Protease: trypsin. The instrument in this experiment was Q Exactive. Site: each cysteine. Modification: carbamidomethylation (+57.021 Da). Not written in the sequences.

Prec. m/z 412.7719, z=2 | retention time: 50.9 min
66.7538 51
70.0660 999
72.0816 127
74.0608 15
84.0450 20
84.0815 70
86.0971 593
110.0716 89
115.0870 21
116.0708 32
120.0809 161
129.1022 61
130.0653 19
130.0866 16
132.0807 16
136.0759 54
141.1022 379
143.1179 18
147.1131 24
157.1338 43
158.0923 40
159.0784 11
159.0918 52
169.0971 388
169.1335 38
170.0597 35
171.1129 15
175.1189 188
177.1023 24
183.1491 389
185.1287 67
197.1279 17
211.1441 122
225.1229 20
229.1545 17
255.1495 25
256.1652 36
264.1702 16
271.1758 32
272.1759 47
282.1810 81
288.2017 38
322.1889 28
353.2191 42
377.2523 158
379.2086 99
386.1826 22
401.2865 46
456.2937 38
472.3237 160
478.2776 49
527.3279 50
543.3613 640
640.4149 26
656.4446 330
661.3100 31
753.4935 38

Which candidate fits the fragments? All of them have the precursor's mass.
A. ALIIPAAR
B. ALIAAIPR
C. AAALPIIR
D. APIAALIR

D, which is APIAALIR. b and y ions with a match: 7 for A, 9 for B, 5 for C and 11 for D.

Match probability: 0.99
Annotated peaks:
immonium P	70.0660
immonium L/I	86.0971
a2	141.1022
int IA-CO	157.1338
y1-NH3	158.0923
b2	169.0971
y1	175.1189
int PI-CO	183.1491
int IA	185.1287
int PI	211.1441
int IAA	256.1652
b3-H2O	264.1702
y2-NH3	271.1758
b3	282.1810
y2	288.2017
b4	353.2191
y7++	377.2523
y3	401.2865
y4	472.3237
y5	543.3613
y6	656.4446
y7	753.4935